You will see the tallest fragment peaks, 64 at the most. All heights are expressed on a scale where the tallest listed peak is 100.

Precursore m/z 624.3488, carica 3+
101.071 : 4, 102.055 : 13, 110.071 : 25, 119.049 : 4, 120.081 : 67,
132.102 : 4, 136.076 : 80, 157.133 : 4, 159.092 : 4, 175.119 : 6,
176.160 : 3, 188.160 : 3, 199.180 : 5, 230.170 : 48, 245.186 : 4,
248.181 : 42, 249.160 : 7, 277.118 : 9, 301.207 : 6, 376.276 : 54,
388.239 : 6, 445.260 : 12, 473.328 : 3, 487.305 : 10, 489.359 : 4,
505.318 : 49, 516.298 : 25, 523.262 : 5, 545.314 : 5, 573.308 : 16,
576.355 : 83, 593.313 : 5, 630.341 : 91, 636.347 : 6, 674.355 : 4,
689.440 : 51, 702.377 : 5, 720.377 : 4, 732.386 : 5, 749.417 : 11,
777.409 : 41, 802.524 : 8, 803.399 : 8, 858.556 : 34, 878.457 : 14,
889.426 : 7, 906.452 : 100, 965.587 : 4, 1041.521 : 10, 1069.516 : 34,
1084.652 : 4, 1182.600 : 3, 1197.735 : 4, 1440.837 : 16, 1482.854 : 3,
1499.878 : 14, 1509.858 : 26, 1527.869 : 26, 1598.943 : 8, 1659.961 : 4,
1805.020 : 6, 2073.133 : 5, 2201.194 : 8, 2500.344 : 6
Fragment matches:
y1: 376.276
y2: 505.318
y3: 576.355
y4: 689.440
y5: 802.524
y6: 965.587
b1: 301.207
b2: 388.239
b3: 445.260
b4: 516.298
b5: 630.341
b6: 777.409
b7: 906.452
b8: 1069.516
b9: 1182.600
y2-H2O: 487.305
b7-NH3: 889.426
a6: 749.417
a7: 878.457
a8: 1041.521
internal FE: 277.118
Imm-E: 102.055
Imm-F: 120.081
Imm-Y: 136.076
intact tag: 230.170
Leading candidate: [TMT6plex]-ASGANFEYIIAEK[TMT6plex], high
Monoisotopic mass: 1870.0242 Da
Precursor error: +0.2 ppm
Bond coverage: 12 of 12
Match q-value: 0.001
From protein: Enoyl-CoA hydratase, mitochondrial (ECHS1, P30084)
Measured neutral mass: 1870.025 Da
Peptide ends: one end was not made by the enzyme
Order not fixed by the main ion series: none

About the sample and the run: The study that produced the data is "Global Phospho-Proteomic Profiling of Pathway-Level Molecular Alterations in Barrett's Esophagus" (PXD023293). The sample derives from Homo sapiens. Sample details: material: esophageal biopsy; multiplexed: Barrett's esophagus, paired adjacent normal and non-Barrett's control biopsies. Digestion enzyme: trypsin. Analysis was carried out on Q Exactive HF-X. Fragment m/z values are singly charged equivalents where a charge could be assigned, and as recorded otherwise.